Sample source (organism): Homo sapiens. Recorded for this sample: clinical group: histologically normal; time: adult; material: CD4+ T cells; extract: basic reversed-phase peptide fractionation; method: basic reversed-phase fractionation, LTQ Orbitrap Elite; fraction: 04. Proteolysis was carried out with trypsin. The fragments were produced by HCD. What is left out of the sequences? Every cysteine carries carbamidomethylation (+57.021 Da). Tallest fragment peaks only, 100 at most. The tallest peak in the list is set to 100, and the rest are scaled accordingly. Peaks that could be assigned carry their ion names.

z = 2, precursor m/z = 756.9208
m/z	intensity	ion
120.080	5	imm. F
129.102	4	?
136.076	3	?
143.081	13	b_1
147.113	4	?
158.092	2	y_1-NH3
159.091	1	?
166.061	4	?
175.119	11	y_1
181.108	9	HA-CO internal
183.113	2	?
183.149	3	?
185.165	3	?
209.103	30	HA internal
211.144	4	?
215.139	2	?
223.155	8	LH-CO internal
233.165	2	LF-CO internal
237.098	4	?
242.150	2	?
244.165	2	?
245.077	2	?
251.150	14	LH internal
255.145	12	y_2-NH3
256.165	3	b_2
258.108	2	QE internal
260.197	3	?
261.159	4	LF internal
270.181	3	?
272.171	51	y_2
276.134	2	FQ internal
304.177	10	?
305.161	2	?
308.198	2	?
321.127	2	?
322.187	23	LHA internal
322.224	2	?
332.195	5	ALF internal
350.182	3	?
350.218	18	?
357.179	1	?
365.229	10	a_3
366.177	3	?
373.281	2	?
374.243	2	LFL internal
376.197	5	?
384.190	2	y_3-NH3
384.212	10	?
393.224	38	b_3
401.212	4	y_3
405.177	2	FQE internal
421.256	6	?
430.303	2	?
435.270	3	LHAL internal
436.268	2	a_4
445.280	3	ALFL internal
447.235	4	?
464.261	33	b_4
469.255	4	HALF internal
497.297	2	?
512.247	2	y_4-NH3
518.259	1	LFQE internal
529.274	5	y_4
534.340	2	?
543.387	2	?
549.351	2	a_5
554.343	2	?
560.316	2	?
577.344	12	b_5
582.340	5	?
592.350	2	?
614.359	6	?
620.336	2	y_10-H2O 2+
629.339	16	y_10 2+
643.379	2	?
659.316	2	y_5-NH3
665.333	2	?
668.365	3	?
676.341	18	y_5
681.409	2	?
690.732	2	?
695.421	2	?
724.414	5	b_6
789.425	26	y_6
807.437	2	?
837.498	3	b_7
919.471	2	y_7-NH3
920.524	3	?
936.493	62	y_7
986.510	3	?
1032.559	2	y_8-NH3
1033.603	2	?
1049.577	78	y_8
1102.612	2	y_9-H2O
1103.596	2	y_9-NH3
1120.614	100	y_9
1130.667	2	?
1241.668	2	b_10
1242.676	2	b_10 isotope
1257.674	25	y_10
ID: (carb)-VLHALFLFQEPR
Match probability: 99%
Mods: carbamylation on the N-terminus | Chemical formula: C72H109N19O17 | Calculated monoisotopic mass: 1511.8249 Da | Error: +1.4 ppm | Matched intensity: 80% | Bonds covered: 11 of 11 | Source protein: Protein TASOR (TASOR, Q9UK61) | Location: 489-500 | Taxon: Homo sapiens | Observed mass: 1511.827 Da | Stretches of unproven order: none